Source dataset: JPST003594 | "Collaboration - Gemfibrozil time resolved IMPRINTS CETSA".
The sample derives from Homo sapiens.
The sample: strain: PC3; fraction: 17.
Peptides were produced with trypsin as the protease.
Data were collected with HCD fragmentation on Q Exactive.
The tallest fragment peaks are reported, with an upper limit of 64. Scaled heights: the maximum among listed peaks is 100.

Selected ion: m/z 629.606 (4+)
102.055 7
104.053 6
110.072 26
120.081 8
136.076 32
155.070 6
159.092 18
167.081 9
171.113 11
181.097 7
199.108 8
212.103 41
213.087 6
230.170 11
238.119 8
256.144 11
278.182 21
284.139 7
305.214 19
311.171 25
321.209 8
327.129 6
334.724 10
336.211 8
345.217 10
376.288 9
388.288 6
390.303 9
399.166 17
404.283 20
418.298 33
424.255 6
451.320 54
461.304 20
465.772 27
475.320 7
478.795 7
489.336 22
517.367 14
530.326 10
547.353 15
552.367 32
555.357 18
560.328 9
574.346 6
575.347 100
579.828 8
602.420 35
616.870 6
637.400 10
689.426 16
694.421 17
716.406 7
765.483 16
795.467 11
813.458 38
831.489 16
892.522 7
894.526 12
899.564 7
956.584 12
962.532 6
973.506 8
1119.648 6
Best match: [+304.2071]-VGNPWDPNVLYGPLHTK[+304.2071]
P(correct): 99%
PTMs: a TMTpro tag on the N-terminus and a TMTpro tag on K17 | Calculated mass: 2514.3880 Da | Intensity explained: 55% | Bond coverage: 11 of 16 | Precursor neutral mass: 2514.395 Da | Order not fixed by the main ion series: P4-D6, P7-V9, P13-L14
Assigned peaks: {"451.320": "y1+ +K[+304.2071]", "552.367": "y2+ +T", "689.426": "y3+ +H", "345.217": "y3++", "899.564": "y5+ +PL", "956.584": "y6+ +G", "478.795": "y6++", "1119.648": "y7+ +Y", "560.328": "y7++", "616.870": "y8++ +L", "404.283": "b1+ +[+304.2071]-V", "461.304": "b2+ +G", "575.347": "b3+ +N", "973.506": "b6+ +PWD", "336.211": "y3-H2O++", "376.288": "a1+", "547.353": "a3+", "212.103": "internal NP", "213.087": "internal DP", "256.144": "internal PW-CO", "284.139": "internal PW", "311.171": "internal PNV", "327.129": "internal DPN", "399.166": "internal PWD", "424.255": "internal PNVL", "110.072": "immonium H", "136.076": "immonium Y", "159.092": "immonium W", "305.214": "whole tag"}